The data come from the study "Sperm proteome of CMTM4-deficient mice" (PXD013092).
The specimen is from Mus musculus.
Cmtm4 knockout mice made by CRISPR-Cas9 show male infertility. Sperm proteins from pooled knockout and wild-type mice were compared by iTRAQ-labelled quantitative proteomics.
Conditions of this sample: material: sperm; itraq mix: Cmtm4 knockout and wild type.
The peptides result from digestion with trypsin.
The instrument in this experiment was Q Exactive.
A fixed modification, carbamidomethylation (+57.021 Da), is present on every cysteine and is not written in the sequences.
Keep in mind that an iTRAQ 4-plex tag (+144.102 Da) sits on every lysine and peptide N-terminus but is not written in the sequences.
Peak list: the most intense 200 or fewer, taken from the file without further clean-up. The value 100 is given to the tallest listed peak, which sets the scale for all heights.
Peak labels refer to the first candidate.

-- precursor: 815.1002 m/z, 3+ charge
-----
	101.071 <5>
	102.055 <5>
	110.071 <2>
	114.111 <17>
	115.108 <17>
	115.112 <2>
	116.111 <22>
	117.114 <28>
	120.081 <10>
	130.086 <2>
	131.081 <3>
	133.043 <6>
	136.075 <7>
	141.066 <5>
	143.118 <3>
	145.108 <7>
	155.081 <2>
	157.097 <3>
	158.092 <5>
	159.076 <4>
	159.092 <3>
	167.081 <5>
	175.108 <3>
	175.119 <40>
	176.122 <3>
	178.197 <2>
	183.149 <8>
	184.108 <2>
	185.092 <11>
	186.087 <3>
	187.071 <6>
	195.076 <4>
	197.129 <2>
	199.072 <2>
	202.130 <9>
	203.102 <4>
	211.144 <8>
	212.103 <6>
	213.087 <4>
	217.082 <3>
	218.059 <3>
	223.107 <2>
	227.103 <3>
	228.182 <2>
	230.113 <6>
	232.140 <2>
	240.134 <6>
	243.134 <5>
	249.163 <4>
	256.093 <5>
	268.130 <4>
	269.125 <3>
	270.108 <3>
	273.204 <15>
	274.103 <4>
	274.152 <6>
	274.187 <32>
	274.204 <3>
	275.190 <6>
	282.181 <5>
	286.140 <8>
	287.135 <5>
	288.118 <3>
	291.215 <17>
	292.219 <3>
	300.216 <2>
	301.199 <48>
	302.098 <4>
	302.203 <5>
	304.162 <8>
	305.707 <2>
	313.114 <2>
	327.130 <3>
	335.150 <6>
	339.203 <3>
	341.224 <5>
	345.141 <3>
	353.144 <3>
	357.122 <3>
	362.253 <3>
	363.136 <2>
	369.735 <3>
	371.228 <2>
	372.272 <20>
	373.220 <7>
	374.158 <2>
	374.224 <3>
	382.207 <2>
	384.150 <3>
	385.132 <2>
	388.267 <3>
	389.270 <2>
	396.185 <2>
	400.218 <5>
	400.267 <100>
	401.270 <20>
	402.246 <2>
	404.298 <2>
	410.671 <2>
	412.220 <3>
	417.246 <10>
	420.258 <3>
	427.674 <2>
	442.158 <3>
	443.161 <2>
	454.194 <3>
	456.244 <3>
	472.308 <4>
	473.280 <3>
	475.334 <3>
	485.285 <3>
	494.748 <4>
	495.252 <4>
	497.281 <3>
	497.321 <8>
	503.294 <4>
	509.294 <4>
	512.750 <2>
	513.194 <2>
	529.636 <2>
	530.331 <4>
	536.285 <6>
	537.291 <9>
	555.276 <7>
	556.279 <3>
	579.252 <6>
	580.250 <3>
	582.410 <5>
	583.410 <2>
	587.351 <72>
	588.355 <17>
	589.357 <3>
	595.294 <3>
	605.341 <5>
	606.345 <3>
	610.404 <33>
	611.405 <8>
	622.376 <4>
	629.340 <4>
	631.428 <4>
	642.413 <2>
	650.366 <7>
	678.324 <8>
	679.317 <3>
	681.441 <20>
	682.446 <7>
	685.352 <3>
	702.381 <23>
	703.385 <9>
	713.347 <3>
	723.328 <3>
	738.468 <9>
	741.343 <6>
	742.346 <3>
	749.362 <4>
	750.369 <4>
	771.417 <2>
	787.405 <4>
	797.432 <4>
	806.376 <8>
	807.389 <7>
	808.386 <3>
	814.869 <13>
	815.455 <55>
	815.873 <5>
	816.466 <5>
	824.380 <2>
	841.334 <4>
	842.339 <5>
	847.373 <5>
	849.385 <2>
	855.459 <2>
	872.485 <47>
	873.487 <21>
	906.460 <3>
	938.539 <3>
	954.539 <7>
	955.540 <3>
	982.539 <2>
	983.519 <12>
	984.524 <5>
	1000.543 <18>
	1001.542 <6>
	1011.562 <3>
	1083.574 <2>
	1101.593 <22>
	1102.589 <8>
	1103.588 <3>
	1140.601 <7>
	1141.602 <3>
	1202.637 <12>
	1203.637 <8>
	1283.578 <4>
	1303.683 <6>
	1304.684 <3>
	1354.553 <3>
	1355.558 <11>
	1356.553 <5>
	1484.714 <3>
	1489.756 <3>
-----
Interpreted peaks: 175.119 -> y1 | 304.162 -> y2 | 417.246 -> y3 | 530.331 -> y4 | 587.351 -> y5 | 702.381 -> y6 | 872.485 -> y8 | 1000.543 -> y9 | 1101.593 -> y10 | 1202.637 -> y11 | 1303.683 -> y12 | 1489.756 -> y14 | 202.130 -> b1 | 301.199 -> b2 | 400.267 -> b3 | 497.321 -> b4 | 610.404 -> b5 | 681.441 -> b6 | 738.468 -> b7 | 954.539 -> b9 | 1011.562 -> b10 | 1140.601 -> b11 | 158.092 -> y1-NH3 | 287.135 -> y2-NH3 | 400.218 -> y3-NH3 | 685.352 -> y6-NH3 | 855.459 -> y8-NH3 | 982.539 -> y9-H2O | 983.519 -> y9-NH3 | 1083.574 -> y10-H2O | 273.204 -> a2 | 372.272 -> a3 | 582.410 -> a5 | 131.081 -> GT-CO internal | 141.066 -> GT-H2O internal | 159.076 -> GT internal | 175.108 -> TT-CO internal | 183.149 -> PL-CO internal | 185.092 -> TT-H2O internal | 186.087 -> QG internal | 187.071 -> GE internal | 197.129 -> VP internal | 199.072 -> TD-H2O internal | 203.102 -> TT internal | 211.144 -> PL internal | 212.103 -> TQ-H2O internal | 217.082 -> TD internal | 230.113 -> TQ internal | 243.134 -> LE internal | 256.093 -> GTD-H2O internal | 270.108 -> GET-H2O internal | 274.103 -> GTD internal | 282.181 -> PLA internal | 286.140 -> GLD internal | 288.118 -> GET internal | 302.098 -> DGE internal | 339.203 -> PLAG internal | 345.141 -> AGTD internal | 555.276 -> PLAGTD internal | 101.071 -> imm(Q) | 102.055 -> imm(E) | 145.108 -> whole tag | 114.111 -> tag reporter | 115.108 -> tag reporter | 115.112 -> tag reporter | 116.111 -> tag reporter | 117.114 -> tag reporter | 176.122 -> y1 isotope | 302.203 -> b2 isotope | 401.270 -> b3 isotope | 556.279 -> PLAGTD internal isotope | 583.410 -> a5 isotope | 588.355 -> y5 isotope | 589.357 -> y5 2nd isotope | 611.405 -> b5 isotope | 682.446 -> b6 isotope | 703.385 -> y6 isotope | 873.487 -> y8 isotope | 955.540 -> b9 isotope | 984.524 -> y9-NH3 isotope | 1001.542 -> y9 isotope | 1102.589 -> y10 isotope | 1103.588 -> y10 2nd isotope | 1141.602 -> b11 isotope | 1203.637 -> y11 isotope | 1304.684 -> y12 isotope
Call: GVVPLAGTDGETTTQGLDGLLER
Reliability: 0.99
Elemental formula: C101[13C]3H175N28[15N]O38 | Theoretical neutral mass: 2442.2724 Da | Error: +2.6 ppm | Bond coverage: 20 of 22 | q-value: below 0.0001 | Protein: Fructose-bisphosphate aldolase C (Aldoc, P05063) | Protein positions: 112-134 | Taxon: Mus musculus | Neutral mass: 2442.279 Da | Order taken from the database: T8-D9, G16-L17